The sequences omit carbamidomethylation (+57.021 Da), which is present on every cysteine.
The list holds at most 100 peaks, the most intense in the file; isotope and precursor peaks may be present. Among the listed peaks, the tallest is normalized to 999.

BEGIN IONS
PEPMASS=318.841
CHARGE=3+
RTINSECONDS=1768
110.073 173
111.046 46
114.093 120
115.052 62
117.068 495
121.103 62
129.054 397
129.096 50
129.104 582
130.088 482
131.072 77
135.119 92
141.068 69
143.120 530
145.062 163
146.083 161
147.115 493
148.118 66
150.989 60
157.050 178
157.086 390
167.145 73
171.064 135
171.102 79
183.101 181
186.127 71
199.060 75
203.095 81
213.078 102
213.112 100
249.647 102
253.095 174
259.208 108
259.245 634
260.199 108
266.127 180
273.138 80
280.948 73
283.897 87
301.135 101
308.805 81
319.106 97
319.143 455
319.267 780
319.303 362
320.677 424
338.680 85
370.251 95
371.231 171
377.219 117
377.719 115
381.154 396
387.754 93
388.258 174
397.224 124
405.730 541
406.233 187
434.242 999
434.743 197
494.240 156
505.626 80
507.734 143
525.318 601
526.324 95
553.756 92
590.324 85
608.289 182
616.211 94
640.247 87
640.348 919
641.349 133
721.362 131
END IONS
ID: SGGLDHQLK
Estimated confidence: 0.99
Modifications: none; Chemical formula: C40H67N13O14; Cleavages seen: 8 of 8; From protein: Mitotic checkpoint protein BUB3 (BUB3, O43684); Location: 72-80; Organism: Homo sapiens; Observed mass: 953.501 Da; Order not shown by the fragments: none
Identified fragments: 147.115 [y1], 260.199 [y2], 388.258 [y3], 525.318 [y4], 640.348 [y5], 320.677 [y5(2+)], 377.219 [y6(2+)], 405.730 [y7(2+)], 434.242 [y8(2+)], 145.062 [b2], 129.104 [y1-H2O], 130.088 [y1-NH3], 370.251 [y3-H2O], 371.231 [y3-NH3], 117.068 [a2], 115.052 [internal-GG], 253.095 [internal-DH], 266.127 [internal-HQ], 381.154 [internal-DHQ], 494.240 [internal-LDHQ], 110.073 [immonium H], 148.118 [y1 isotope], 377.719 [y6(2+) isotope], 406.233 [y7(2+) isotope], 434.743 [y8(2+) isotope], 526.324 [y4 isotope], 641.349 [y5 isotope]

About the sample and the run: The sample material stems from Homo sapiens. Peptides were fragmented with HCD.